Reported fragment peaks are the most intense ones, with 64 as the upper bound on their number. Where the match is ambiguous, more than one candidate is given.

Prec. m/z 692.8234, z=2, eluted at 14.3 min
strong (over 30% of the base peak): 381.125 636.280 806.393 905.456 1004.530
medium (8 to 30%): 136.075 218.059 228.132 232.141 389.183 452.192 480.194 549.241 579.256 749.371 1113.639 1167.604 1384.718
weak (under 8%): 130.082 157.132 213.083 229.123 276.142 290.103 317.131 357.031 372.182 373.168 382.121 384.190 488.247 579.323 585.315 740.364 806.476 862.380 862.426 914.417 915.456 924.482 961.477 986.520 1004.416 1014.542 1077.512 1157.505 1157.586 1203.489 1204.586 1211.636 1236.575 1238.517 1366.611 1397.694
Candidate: GC[Carbamidomethyl]YVVGISGSEEK
Reliability: almost certain
PTMs: carbamidomethylation on C2
Error: -1.3 ppm
Matched intensity: 67%
Cleavages seen: 8 of 12
Precursor neutral mass: 1383.632 Da
Peak annotations:
136.075 → imm. Y
218.059 → b2
381.125 → b3
480.194 → b4
549.241 → y5
579.256 → b5
636.280 → b6
749.371 → b7
806.393 → y8
905.456 → y9
986.520 → y10-H2O
1004.530 → y10
1167.604 → y11
1238.517 → b12

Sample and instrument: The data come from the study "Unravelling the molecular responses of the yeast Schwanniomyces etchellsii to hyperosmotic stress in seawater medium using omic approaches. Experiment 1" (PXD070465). Sample details: organism: Schwanniomyces etchellsii; strain: CECT 11406; material: yeast cells. Digestion of the proteins employed trypsin. Measured on TripleTOF 6600+.